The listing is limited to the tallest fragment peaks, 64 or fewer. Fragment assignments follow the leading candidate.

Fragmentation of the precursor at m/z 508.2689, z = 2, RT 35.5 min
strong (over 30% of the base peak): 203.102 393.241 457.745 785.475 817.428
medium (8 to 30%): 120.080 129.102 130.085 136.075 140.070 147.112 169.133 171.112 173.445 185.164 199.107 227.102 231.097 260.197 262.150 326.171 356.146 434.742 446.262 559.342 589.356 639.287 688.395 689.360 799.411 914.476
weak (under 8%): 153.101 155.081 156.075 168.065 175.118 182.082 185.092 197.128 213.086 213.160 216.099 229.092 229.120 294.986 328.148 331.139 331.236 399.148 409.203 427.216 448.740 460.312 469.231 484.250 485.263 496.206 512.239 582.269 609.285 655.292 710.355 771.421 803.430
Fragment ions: y1 (147.112) | y2 (260.197) | y3 (331.236) | y4 (446.262) | y5 (559.342) | y6 (688.395) | y7 (817.428) | y8 (914.476) | y8++ (457.745) | b2 (199.107) | b3 (328.148) | y1-H2O (129.102) | y1-NH3 (130.085) | y7-H2O (799.411) | y8-H2O++ (448.740) | a2 (171.112) | internal-PEE (356.146) | internal-PEEL (469.231) | internal-PEELS(fo)A (655.292)
Best candidate: TPEELS(fo)AIK (90%)
Chemical formula: C44H74N10O17
Theoretical neutral mass: 1014.5233 Da
Matched intensity: 44%
Organism: Mus musculus

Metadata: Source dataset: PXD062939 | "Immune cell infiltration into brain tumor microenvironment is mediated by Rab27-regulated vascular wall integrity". The biological source of the sample is Mus musculus. The sample: genotype: Rab27a/b double heterozygous; time: 3 months of age. Proteolytic enzyme: trypsin. MS used: Orbitrap Fusion.